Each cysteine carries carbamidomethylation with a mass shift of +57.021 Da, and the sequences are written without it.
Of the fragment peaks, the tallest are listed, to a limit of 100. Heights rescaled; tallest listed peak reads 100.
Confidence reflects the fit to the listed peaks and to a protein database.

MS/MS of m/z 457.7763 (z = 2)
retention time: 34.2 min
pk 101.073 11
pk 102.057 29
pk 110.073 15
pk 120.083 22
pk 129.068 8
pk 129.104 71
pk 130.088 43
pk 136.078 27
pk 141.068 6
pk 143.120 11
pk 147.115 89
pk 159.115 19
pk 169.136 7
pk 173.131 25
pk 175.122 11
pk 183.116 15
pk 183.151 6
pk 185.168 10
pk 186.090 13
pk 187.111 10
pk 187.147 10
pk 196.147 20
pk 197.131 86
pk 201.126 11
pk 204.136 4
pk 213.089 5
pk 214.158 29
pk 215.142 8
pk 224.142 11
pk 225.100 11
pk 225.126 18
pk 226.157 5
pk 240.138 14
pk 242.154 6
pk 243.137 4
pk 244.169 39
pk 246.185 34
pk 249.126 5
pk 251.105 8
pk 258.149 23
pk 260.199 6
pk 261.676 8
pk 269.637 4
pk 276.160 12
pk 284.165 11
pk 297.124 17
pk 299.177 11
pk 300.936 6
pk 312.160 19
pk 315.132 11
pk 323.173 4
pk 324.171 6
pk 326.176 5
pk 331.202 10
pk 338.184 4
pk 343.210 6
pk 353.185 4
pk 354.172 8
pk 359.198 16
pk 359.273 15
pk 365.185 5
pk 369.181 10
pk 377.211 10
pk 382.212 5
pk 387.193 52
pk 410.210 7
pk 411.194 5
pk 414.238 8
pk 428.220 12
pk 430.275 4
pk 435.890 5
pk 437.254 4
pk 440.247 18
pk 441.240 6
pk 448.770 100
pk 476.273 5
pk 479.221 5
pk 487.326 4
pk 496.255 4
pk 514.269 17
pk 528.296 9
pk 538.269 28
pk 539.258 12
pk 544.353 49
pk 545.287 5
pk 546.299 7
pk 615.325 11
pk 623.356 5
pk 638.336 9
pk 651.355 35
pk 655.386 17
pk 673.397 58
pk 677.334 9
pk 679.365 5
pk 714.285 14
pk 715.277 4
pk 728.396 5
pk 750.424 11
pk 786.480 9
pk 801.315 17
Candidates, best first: {"QLEGQLVK": 0.99}
PTMs: none
Calculated mass: 913.5233 Da
Precursor mass error: +16.1 ppm
Intensity explained: 50%
Bond coverage: 7 of 7
From protein: Protein translocase subunit SecY (secY, A0A1D2JVC3)
Position in protein: 416-423
Organism: Brochothrix thermosphacta
Observed mass: 913.538 Da
Order not shown by the fragments: none
Marked peaks:
- 101.07: a(1)
- 102.06: immonium E
- 129.10: y(1)-H2O
- 130.09: y(1)-NH3
- 147.12: y(1)
- 214.16: a(2)
- 224.14: b(2)-H2O
- 225.13: b(2)-NH3
- 242.15: b(2)
- 244.17: y(4)++
- 246.19: y(2)
- 297.12: int EGQ-H2O
- 299.18: int GQL
- 315.13: int EGQ
- 353.19: b(3)-H2O
- 354.17: b(3)-NH3
- 359.27: y(3)
- 410.21: b(4)-H2O
- 411.19: b(4)-NH3
- 428.22: b(4)
- 448.77: precursor-H2O++
- 487.33: y(4)
- 538.27: b(5)-H2O
- 539.26: b(5)-NH3
- 544.35: y(5)
- 651.36: b(6)-H2O
- 655.39: y(6)-H2O
- 673.40: y(6)
- 750.42: b(7)-H2O
- 786.48: y(7)

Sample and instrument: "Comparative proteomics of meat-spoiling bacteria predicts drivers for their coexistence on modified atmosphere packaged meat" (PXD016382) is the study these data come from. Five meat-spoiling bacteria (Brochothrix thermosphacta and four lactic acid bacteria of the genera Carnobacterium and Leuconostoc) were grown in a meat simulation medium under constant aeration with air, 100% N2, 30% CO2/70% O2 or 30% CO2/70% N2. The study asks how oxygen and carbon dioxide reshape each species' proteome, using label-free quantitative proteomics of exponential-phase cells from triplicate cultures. Experimental condition: material: bacterial cells; medium: meat simulation medium; time: exponential growth phase. Peptides were produced with trypsin as the protease. Fragmentation was carried out by HCD, with Q Exactive HF-X as the instrument.